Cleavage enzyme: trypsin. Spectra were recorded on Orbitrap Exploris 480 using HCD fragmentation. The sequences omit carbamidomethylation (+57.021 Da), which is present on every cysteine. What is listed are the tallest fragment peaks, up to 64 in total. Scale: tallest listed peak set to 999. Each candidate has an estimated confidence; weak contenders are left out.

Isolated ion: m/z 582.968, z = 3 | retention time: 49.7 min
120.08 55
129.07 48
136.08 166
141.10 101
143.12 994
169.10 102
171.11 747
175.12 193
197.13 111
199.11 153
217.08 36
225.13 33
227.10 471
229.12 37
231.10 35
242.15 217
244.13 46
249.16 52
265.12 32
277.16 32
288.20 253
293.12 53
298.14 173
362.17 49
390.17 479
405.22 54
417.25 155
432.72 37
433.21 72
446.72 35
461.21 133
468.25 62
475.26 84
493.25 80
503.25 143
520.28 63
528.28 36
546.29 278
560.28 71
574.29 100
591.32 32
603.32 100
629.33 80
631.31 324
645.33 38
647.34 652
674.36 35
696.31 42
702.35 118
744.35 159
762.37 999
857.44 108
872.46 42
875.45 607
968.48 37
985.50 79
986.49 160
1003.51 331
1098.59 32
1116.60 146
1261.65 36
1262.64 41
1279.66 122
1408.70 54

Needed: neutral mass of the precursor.
1745.882 Da, calculated as (m/z − 1.00728) × 3.

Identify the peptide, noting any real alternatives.
AVAPEYLQIDTEELR
Confidence: high

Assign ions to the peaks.
immonium Y: 136.08
internal AP-CO: 141.10
a(2): 143.12
internal AP: 169.10
b(2): 171.11
y(1): 175.12
internal PE-CO: 199.11
internal DT: 217.08
internal PE: 227.10
internal ID: 229.12
internal TE: 231.10
b(3): 242.15
internal YL-CO: 249.16
internal EY-CO: 265.12
internal YL: 277.16
y(2): 288.20
internal EY: 293.12
internal APE: 298.14
internal PEY: 390.17
internal YLQ: 405.22
y(3): 417.25
internal APEY: 461.21
b(5): 468.25
y(8)-H2O++: 493.25
internal PEYL: 503.25
y(4)-H2O: 528.28
y(4): 546.29
a(6): 603.32
y(5)-H2O: 629.33
b(6): 631.31
y(5): 647.34
y(6): 762.37
y(7)-H2O: 857.44
b(8): 872.46
y(7): 875.45
y(8)-H2O: 985.50
y(8)-NH3: 986.49
y(8): 1003.51
y(9)-H2O: 1098.59
y(9): 1116.60
y(10)-H2O: 1261.65
y(10)-NH3: 1262.64
y(10): 1279.66
y(11): 1408.70